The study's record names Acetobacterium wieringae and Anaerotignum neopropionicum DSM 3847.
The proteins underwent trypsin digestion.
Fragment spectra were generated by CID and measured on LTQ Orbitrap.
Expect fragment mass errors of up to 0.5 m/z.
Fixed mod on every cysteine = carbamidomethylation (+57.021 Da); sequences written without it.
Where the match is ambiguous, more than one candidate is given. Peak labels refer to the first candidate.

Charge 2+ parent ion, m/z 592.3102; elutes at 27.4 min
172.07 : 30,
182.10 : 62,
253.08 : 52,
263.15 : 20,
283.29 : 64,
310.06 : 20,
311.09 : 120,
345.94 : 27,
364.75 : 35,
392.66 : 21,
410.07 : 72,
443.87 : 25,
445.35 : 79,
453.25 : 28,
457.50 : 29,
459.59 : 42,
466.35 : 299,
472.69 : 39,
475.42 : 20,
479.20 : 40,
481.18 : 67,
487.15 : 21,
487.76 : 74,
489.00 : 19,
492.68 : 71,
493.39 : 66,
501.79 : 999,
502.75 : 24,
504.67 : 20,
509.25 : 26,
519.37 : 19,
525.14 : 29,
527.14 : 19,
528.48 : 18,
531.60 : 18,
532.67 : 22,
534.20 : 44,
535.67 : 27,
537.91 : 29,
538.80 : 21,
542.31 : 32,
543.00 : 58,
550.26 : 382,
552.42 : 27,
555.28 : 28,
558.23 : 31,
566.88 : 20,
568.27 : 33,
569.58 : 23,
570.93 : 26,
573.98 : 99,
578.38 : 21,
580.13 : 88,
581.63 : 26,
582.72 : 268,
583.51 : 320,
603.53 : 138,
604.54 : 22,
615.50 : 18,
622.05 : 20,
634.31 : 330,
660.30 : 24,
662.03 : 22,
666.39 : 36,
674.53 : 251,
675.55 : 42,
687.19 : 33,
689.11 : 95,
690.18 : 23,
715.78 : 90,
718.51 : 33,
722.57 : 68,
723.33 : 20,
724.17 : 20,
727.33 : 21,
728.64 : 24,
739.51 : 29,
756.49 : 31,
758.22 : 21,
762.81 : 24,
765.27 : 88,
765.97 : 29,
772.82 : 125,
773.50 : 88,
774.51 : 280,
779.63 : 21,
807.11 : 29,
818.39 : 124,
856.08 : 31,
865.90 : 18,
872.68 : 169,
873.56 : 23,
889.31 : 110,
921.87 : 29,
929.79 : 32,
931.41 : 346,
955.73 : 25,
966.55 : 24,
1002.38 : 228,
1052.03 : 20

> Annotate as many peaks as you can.
182.10	y_1
253.08	y_2
466.35	b_9++
501.79	b_10++
550.26	b_5
583.51	parent-H2O++
634.31	y_6
818.39	b_8
931.41	b_9
1002.38	b_10

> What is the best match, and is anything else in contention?
IHLGEPGNLAY, very likely

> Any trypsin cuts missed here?
It has none.

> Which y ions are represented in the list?
y1, y2 and y6.

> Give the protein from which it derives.
DUF362 domain-containing protein (FXB42_16170, A0A5D0WH40, Acetobacterium wieringae), residues 47 to 57 (other genes whose proteins hold it: 1).